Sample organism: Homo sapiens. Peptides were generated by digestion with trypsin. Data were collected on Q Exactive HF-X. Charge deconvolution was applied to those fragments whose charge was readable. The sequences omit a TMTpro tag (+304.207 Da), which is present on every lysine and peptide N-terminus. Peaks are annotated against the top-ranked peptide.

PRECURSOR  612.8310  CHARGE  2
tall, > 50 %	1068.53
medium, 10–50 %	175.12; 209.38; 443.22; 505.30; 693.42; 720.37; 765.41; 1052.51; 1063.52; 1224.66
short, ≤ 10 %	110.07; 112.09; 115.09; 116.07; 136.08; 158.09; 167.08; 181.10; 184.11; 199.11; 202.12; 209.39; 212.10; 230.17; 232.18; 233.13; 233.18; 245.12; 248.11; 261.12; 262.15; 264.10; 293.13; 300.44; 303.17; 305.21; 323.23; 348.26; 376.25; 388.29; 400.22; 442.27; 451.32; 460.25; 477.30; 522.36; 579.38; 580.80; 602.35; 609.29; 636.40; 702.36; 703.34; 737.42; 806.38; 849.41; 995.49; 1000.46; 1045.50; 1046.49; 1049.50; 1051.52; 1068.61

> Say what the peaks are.
112.09: imm R-NH3
136.08: imm Y
158.09: y1-NH3
175.12: y1
245.12: y2-NH3
262.15: y2
305.21: cleaved tag
348.26: a1
376.25: b1
443.22: y4-NH3
460.25: y4
477.30: a2
505.30: b2
602.35: b3
702.36: y6-H2O
703.34: y6-NH3
720.37: y6
737.42: a4
765.41: b4
849.41: y7
1224.66: precursor

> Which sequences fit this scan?
AEPYPTSR (99%)